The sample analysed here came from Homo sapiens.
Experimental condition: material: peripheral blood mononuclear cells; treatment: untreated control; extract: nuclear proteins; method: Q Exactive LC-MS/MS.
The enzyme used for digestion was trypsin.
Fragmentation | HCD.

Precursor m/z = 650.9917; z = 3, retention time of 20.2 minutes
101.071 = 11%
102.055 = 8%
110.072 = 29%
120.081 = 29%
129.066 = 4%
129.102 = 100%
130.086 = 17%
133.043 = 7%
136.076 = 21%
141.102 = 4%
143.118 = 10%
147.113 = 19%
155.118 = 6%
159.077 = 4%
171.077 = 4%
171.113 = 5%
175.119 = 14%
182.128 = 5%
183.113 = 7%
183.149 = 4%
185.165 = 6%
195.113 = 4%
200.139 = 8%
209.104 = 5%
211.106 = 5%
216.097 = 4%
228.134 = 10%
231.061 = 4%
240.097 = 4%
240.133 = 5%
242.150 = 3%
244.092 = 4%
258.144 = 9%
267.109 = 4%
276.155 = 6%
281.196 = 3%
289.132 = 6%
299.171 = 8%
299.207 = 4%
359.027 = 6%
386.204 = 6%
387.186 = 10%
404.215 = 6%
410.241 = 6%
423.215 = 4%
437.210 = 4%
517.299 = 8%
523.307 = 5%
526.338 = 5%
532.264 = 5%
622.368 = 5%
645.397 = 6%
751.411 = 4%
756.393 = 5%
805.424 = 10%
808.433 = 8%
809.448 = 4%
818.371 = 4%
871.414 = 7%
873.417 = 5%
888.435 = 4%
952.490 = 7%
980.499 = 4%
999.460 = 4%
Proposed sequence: KAVQVDDDQFC[+57.0215]KIQEK
Reliability: 99%
Elemental formula: C83H135N23O29S; Precursor error: +0.8 ppm; Matched intensity: 60%; Species: Homo sapiens; Stretches of unproven order: K1-A2, Q4-V5
Annotated peaks: 129.10 [y1-H2O], 120.08 [F immonium], 147.11 [y1], 130.09 [y1-NH3], 101.07 [Q immonium], 805.42 [y6], 387.19 [y3-NH3], 258.14 [y2-H2O], 102.06 [E immonium], 517.30 [y4], 200.14 [b2], 299.17 [int. AVQ], 183.11 [b2-NH3], 871.41 [b8], 952.49 [y7], 133.04 [C(cam) immonium], 386.20 [y3-H2O], 645.40 [y5], 276.16 [y2], 404.22 [y3], 410.24 [b4-NH3], 532.26 [y8-NH3++], 756.39 [b7], 526.34 [b5], 182.13 [b2-H2O], 299.21 [b3], 818.37 [y13-NH3++], 141.10 [b3-H2O++], 281.20 [b3-H2O]